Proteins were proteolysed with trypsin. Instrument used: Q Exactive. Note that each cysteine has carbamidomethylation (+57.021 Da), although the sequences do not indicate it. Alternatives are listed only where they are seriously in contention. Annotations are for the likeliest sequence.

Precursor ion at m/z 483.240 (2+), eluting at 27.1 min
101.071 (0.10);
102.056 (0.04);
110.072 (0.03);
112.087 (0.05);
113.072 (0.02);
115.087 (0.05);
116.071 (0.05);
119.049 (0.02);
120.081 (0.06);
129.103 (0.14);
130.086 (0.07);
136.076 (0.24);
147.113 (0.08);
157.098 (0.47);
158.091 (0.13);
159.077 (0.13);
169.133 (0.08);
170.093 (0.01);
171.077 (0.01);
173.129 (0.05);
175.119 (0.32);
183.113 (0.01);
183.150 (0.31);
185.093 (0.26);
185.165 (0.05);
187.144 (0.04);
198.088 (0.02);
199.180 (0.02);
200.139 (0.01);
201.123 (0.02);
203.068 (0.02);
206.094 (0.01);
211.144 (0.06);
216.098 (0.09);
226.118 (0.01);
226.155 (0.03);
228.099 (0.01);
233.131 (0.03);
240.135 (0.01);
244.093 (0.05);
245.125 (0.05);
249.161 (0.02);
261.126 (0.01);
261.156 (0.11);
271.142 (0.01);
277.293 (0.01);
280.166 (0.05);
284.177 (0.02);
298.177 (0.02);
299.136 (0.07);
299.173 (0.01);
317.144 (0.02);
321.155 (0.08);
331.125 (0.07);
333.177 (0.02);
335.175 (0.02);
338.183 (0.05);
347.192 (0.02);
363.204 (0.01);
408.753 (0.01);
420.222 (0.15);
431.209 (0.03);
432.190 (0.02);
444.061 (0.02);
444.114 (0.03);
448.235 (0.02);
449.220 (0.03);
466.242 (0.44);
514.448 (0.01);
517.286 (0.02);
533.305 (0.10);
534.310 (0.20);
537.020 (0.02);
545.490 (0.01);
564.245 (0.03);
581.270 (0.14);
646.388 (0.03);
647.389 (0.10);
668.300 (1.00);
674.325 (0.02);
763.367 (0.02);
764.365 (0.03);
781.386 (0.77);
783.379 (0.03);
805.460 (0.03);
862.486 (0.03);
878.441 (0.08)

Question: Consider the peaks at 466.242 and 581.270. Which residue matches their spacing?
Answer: Observed difference: 115.028. Matching residue: aspartate (D). Residue mass: 115.027.

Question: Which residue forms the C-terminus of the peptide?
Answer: The residue is arginine (R).

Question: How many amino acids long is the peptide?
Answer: Residue count: 8.

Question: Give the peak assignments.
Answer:
* 175.119 = y1
* 338.183 = y2
* 466.242 = y3
* 581.270 = y4
* 668.300 = y5
* 781.386 = y6
* 878.441 = y7
* 185.093 = b2
* 298.177 = b3
* 158.091 = y1-NH3
* 321.155 = y2-NH3
* 448.235 = y3-H2O
* 449.220 = y3-NH3
* 564.245 = y4-NH3
* 764.365 = y6-NH3
* 431.209 = y7-NH3++
* 280.166 = b3-H2O
* 157.098 = a2
* 173.129 = int(LS-CO)
* 183.113 = int(LS-H2O)
* 183.150 = int(PL-CO)
* 201.123 = int(LS)
* 203.068 = int(SD)
* 211.144 = int(PL)
* 244.093 = int(DQ)
* 331.125 = int(SDQ)
* 101.071 = immonium Q
* 112.087 = immonium R-NH3
* 136.076 = immonium Y

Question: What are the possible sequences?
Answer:
* SPLSDQYR 99%
Probably co-isolated: TGGTILGTSR (2+), giving b2 159.077, b3 216.098, b4 317.144, y4 420.222, y5 533.305, y6 646.388